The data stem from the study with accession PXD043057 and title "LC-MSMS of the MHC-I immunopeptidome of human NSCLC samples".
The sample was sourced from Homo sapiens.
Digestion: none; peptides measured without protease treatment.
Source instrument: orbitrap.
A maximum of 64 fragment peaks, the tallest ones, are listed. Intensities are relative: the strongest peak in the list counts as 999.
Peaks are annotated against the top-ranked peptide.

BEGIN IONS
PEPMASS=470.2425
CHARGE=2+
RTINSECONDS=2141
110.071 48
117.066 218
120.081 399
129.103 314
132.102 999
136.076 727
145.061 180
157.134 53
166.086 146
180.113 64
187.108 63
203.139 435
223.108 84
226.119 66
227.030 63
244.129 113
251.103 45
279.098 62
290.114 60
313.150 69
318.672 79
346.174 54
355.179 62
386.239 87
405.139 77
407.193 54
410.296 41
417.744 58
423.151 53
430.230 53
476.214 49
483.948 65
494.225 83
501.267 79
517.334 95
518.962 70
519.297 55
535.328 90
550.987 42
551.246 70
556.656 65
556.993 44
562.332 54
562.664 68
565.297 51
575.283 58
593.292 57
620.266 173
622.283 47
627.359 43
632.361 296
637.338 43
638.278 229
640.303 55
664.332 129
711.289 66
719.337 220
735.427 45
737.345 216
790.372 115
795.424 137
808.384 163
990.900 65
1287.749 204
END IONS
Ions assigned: 132.102 is y1 | 136.076 is Imm-Y | 203.139 is y2 | 632.361 is y6 | 638.278 is b6 | 719.337 is b7-18 | 117.066 is a2 | 737.345 is b7 | 145.061 is b2 | 620.266 is b6-18 | 808.384 is b8 | 795.424 is y7 | 790.372 is b8-18 | 244.129 is int DK | 517.334 is y5 | 386.239 is int KSVA | 223.108 is int SY-28 | 494.225 is int SYDK | 405.139 is b4-18 | 551.246 is b5 | 187.108 is int SV | 279.098 is int YD | 290.114 is b3-18 | 407.193 is int YDK | 423.151 is b4 | 430.230 is int DKSV | 251.103 is int SY
Candidate: GSYDKSVAL
Probability: 99%
Formula: C41H66N10O15; Calculated mass: 938.4709 Da; Matched intensity: 63%; Backbone bonds with an ion: 7 of 8; Protein's organism: Homo sapiens; Measured neutral mass: 938.470 Da; Order not shown by the fragments: G1-S2